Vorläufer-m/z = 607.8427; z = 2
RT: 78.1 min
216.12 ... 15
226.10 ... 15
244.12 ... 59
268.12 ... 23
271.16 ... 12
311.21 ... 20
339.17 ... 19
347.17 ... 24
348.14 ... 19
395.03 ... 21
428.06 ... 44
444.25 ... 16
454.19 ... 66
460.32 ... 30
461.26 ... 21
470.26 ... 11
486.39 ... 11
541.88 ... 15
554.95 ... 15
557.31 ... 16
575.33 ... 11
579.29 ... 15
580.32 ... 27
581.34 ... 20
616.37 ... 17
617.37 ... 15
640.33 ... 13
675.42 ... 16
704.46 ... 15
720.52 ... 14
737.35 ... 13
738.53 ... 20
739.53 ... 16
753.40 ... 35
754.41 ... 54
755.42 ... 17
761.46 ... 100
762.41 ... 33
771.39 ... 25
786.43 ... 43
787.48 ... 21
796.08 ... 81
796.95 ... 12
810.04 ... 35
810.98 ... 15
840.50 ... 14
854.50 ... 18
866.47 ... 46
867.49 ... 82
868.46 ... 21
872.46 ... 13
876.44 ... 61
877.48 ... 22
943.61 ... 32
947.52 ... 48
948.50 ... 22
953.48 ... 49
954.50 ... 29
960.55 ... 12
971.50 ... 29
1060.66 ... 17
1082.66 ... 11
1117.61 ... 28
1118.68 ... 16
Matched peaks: y2 at 244.12, y4 at 444.25, y5 at 557.31, y6 at 704.46, y7 at 761.46, y8 at 876.44, y9 at 947.52, y10 at 1060.66, y11 at 1117.61, b3 at 268.12, b4 at 339.17, b5 at 454.19, b8 at 771.39, b9 at 872.46, b10 at 971.50, y2-H2O at 226.10, b7-H2O at 640.33, b8-H2O at 753.40, b9-H2O at 854.50, b10-H2O at 953.48, a4 at 311.21, y7 isotope at 762.41, y8 isotope at 877.48, y9 isotope at 948.50, b10-H2O isotope at 954.50, y11 isotope at 1118.68
Ranking: {"PGLADGFITVPK": "99%"}
Modifications: none | Molecular formula: C57H91N13O16 | Precursor mass error: +0.1 ppm | Bonds covered: 10 of 11 | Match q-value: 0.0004 | Protein: Membrane lipoprotein (mhp640, Q5ZZR7) | Position in protein: 647-658

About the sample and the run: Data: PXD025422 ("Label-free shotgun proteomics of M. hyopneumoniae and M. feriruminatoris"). The study's record names Mesomycoplasma hyopneumoniae 232 and Mycoplasma feriruminatoris. Sample conditions: strain: 232; material: cells; medium: Hayflick medium without glucose with 0.5% sodium pyruvate; time: 48 h growth. Proteolysis was carried out with trypsin. Mass spectrometer: LTQ Orbitrap Velos. Fragmentation method: CID. MS2 resolution: low (0.5 m/z tolerance).